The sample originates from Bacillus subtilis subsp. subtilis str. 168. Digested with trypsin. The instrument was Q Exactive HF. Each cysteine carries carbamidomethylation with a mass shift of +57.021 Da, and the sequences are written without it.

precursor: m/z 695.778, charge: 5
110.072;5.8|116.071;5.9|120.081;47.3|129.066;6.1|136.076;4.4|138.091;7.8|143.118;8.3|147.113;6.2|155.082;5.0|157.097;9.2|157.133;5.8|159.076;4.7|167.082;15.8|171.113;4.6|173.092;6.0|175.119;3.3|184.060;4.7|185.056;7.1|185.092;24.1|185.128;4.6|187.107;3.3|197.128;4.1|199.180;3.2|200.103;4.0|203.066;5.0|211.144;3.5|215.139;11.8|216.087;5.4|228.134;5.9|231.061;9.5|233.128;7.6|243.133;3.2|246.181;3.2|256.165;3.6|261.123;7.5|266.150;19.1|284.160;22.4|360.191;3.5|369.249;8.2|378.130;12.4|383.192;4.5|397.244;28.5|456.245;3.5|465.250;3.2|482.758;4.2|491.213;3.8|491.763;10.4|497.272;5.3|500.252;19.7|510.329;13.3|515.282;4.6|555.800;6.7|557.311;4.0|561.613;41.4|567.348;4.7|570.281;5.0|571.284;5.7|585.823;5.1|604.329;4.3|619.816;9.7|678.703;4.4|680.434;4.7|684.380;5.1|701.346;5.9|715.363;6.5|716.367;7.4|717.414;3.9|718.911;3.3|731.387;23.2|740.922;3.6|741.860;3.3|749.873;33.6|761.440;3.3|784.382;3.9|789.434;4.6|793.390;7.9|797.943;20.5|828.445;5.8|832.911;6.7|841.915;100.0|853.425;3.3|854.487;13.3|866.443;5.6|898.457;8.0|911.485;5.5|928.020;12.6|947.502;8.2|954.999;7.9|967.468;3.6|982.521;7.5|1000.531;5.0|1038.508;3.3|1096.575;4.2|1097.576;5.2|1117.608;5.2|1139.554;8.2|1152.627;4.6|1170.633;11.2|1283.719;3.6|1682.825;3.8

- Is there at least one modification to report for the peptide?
  Negative.

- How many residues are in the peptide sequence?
  34 amino acid residues.

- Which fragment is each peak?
  175.119 (y1 +R), 716.367 (y6), 853.425 (y7 +H), 967.468 (y8 +N), 1038.508 (y9 +A), 1139.554 (y10 +T), 570.281 (y10²⁺), 619.816 (y11²⁺ +V), 701.346 (y12²⁺ +Y), 749.873 (y13²⁺ +P), 500.252 (y13³⁺), 793.390 (y14²⁺ +S), 1682.825 (y15 +P), 841.915 (y15²⁺), 561.613 (y15³⁺), 898.457 (y16²⁺ +I), 954.999 (y17²⁺ +L), 1096.575 (y20²⁺ +PSV), 731.387 (y20³⁺), 129.066 (b2 +AG), 200.103 (b3 +A), 515.282 (b6 +TTI), 715.363 (b8 +AE), 828.445 (b9 +I), 1000.531 (b11 +TA), 1170.633 (b13 +LG), 1283.719 (b14 +I), 571.284 (y5-NH3), 784.382 (y14-H2O²⁺), 832.911 (y15-H2O²⁺), 497.272 (b6-H2O), 911.485 (b10-H2O), 982.521 (b11-H2O), 1152.627 (b13-H2O), 143.118 (int(LG-CO)), 155.082 (int(AT-H2O)), 157.097 (int(PS-CO)), 157.133 (int(IA-CO)), 167.082 (int(PS-H2O)), 171.113 (int(LG)), 173.092 (int(AT)), 185.092 (int(PS)), 185.128 (int(IA)), 187.107 (int(SV)), 197.128 (int(TI-H2O)), 211.144 (int(IP)), 215.139 (int(TI)), 233.128 (int(PY-CO)), 243.133 (int(EI)), 261.123 (int(PY)), 266.150 (int(PSV-H2O)), 284.160 (int(PSV)), 360.191 (int(PYV)), 397.244 (int(IPSV)), 510.329 (int(PSVLI)), 110.072 (immonium H), 136.076 (immonium Y)

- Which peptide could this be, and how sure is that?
  1) AGATTIAEITALGIPSVLIPSPYVTANHQEVNAR (confidence 99%)